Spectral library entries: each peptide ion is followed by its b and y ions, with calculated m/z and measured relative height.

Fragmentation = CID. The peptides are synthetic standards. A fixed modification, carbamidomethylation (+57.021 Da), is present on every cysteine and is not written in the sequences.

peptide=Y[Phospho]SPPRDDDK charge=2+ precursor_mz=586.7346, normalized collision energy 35
(262.140,23.0) y2
(331.069,4.0) b2
(373.177,1.0) y6(2+)
(377.167,7.0) y3
(398.655,2.0) b6(2+)
(421.704,100.0) y7(2+)
(428.122,6.0) b3
(465.220,14.0) y8(2+)
(492.194,5.0) y4
(513.682,8.0) b8(2+)
(525.174,4.0) b4
(681.276,3.0) b5
(745.348,10.0) y6
(796.303,7.0) b6
(842.400,6.0) y7
(911.329,30.0) b7
(929.432,3.0) y8
(1026.356,5.0) b8

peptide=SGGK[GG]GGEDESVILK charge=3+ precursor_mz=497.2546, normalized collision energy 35
(145.061,3.0) b2
(147.113,3.0) y1
(187.144,2.0) y3(2+)
(202.082,3.0) b3
(222.614,2.0) b4(2+)
(260.197,15.0) y2
(280.194,3.0) y5(2+)
(344.716,25.0) y6(2+)
(373.281,27.0) y3
(401.670,25.0) b8(2+)
(402.229,39.0) y7(2+)
(444.220,21.0) b4
(466.750,30.0) y8(2+)
(472.349,38.0) y4
(501.242,3.0) b5
(509.707,8.0) b10(2+)
(523.772,23.0) y10(2+)
(558.263,7.0) b6
(559.381,75.0) y5
(615.784,14.0) b12(2+)
(644.841,19.0) y11(2+)
(672.326,7.0) b13(2+)
(673.352,64.0) y12(2+)
(687.306,26.0) b7
(688.424,100.0) y6
(701.862,20.0) y13(2+)
(802.333,7.0) b8
(803.451,34.0) y7
(931.375,2.0) b9
(932.494,2.0) y8
(1018.407,1.0) b10
(1046.536,2.0) y10
(1117.476,2.0) b11

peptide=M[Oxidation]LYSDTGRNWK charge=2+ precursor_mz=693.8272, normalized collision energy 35
(261.127,16.7) b2
(424.190,33.3) b3
(447.235,8.3) y3
(563.767,50.0) y9(2+)
(620.774,8.3) b10(2+)
(626.249,33.3) b5
(660.358,16.7) y5
(761.405,100.0) y6
(876.432,16.7) y7
(963.464,58.3) y8
(1054.462,16.7) b9
(1126.528,41.7) y9
(1240.542,16.7) b10

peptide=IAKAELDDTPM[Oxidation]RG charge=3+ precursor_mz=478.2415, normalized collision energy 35
(157.115,10.3) b3(2+)
(185.128,17.9) b2
(232.140,7.7) y2
(238.618,100.0) y4(2+)
(289.142,25.6) y5(2+)
(313.223,17.9) b3
(346.655,12.8) y6(2+)
(371.211,61.5) b7(2+)
(379.176,17.9) y3
(384.261,7.7) b4
(404.169,10.3) y7(2+)
(428.724,66.7) b8(2+)
(460.711,43.6) y8(2+)
(513.303,15.4) b5
(525.232,5.1) y9(2+)
(560.751,5.1) y10(2+)
(577.276,28.2) y5
(601.292,7.7) b11(2+)
(624.798,64.1) y11(2+)
(626.387,38.5) b6
(660.317,53.9) y12(2+)
(692.303,23.1) y6
(741.414,38.5) b7
(807.330,5.1) y7
(856.441,17.9) b8
(957.489,25.6) b9

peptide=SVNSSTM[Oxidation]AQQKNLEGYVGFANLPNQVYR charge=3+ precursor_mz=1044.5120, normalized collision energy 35
(338.182,3.0) y2
(437.251,3.0) y3
(565.309,1.0) y4
(589.777,1.0) b11(2+)
(639.833,1.0) y11(2+)
(679.352,2.0) y5
(689.367,4.0) y12(2+)
(703.341,3.0) b13(2+)
(723.298,1.0) b7
(767.862,2.0) b14(2+)
(770.899,1.0) y13(2+)
(776.405,94.0) y6
(794.335,2.0) b8
(796.373,4.0) b15(2+)
(799.410,3.0) y14(2+)
(863.931,6.0) y15(2+)
(877.904,13.0) b16(2+)
(889.489,16.0) y7
(920.473,3.0) y16(2+)
(922.393,6.0) b9
(927.439,21.0) b17(2+)
(955.949,6.0) b18(2+)
(977.495,3.0) y17(2+)
(1003.532,33.0) y8
(1029.484,13.0) b19(2+)
(1050.452,1.0) b10
(1065.002,5.0) b20(2+)
(1074.569,18.0) y9
(1105.571,4.0) y19(2+)
(1122.024,13.0) b21(2+)
(1169.601,22.0) y20(2+)
(1178.547,100.0) b11
(1205.119,2.0) y21(2+)
(1221.637,10.0) y10
(1227.092,2.0) b23(2+)
(1278.659,36.0) y11
(1284.113,2.0) b24(2+)
(1292.590,2.0) b12
(1329.161,2.0) y23(2+)
(1348.143,3.0) b25(2+)
(1372.677,2.0) y24(2+)
(1377.727,8.0) y12
(1397.677,11.0) b26(2+)
(1405.674,3.0) b13
(1479.208,4.0) b27(2+)
(1534.717,3.0) b14
(1597.812,2.0) y14
(1754.801,2.0) b16
(1853.870,2.0) b17

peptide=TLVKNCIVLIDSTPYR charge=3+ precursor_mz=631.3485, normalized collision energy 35
(215.139,14.0) b2
(218.121,2.0) y3(2+)
(221.655,1.0) b4(2+)
(268.645,4.0) y4(2+)
(278.676,2.0) b5(2+)
(312.161,3.0) y5(2+)
(314.207,12.0) b3
(338.182,5.0) y2
(358.692,2.0) b6(2+)
(369.674,5.0) y6(2+)
(415.234,5.0) b7(2+)
(426.217,14.0) y7(2+)
(435.235,64.0) y3
(442.302,17.0) b4
(464.768,27.0) b8(2+)
(482.759,19.0) y8(2+)
(521.310,56.0) b9(2+)
(532.293,14.0) y9(2+)
(536.283,48.0) y4
(556.345,27.0) b5
(577.852,42.0) b10(2+)
(588.835,32.0) y10(2+)
(623.315,100.0) y5
(635.365,5.0) b11(2+)
(668.850,2.0) y11(2+)
(678.881,25.0) b12(2+)
(716.376,11.0) b6
(725.872,9.0) y12(2+)
(729.405,24.0) b13(2+)
(738.342,88.0) y6
(777.932,8.0) b14(2+)
(789.919,16.0) y13(2+)
(829.460,21.0) b7
(839.453,88.0) y14(2+)
(851.426,42.0) y7
(859.463,12.0) b15(2+)
(895.995,4.0) y15(2+)
(928.528,28.0) b8
(964.510,19.0) y8
(1041.613,19.0) b9
(1063.578,2.0) y9
(1154.697,3.0) b10
(1176.662,2.0) y10

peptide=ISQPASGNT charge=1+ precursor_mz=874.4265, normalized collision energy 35
(497.272,6.0) b5
(546.252,100.0) y6
(584.304,2.0) b6
(641.325,4.0) b7
(674.310,5.0) y7
(755.368,16.0) b8
(761.342,1.0) y8

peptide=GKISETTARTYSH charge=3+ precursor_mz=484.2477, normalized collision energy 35
(156.077,3.0) y1
(186.124,16.0) b2
(243.109,2.0) y2
(254.114,1.0) y4(2+)
(299.208,8.0) b3
(332.164,1.0) y5(2+)
(359.193,2.0) b7(2+)
(367.683,3.0) y6(2+)
(386.240,2.0) b4
(394.711,1.0) b8(2+)
(406.172,8.0) y3
(418.206,4.0) y7(2+)
(468.730,15.0) y8(2+)
(472.762,3.0) b9(2+)
(507.220,1.0) y4
(515.282,2.0) b5
(533.252,8.0) y9(2+)
(576.768,91.0) y10(2+)
(604.817,1.0) b11(2+)
(616.330,1.0) b6
(633.310,100.0) y11(2+)
(648.333,12.0) b12(2+)
(717.378,1.0) b7
(734.358,2.0) y6
(835.406,1.0) y7
(936.453,1.0) y8

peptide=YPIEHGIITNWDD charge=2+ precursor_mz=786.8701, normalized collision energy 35
(249.072,2.0) y2
(261.123,1.0) b2
(349.169,2.0) b6(2+)
(374.207,3.0) b3
(405.711,1.0) b7(2+)
(435.151,15.0) y3
(462.253,2.0) b8(2+)
(503.250,5.0) b4
(512.777,3.0) b9(2+)
(535.749,3.0) y9(2+)
(549.194,12.0) y4
(569.798,14.0) b10(2+)
(600.270,5.0) y10(2+)
(640.309,28.0) b5
(650.242,41.0) y5
(656.812,8.0) y11(2+)
(662.838,26.0) b11(2+)
(697.330,13.0) b6
(705.338,20.0) y12(2+)
(720.351,83.0) b12(2+)
(763.326,41.0) y6
(810.414,42.0) b7
(876.410,8.0) y7
(923.499,100.0) b8
(933.431,11.0) y8
(1024.546,26.0) b9
(1070.490,6.0) y9
(1138.589,31.0) b10
(1199.533,6.0) y10
(1312.617,4.0) y11
(1324.668,6.0) b11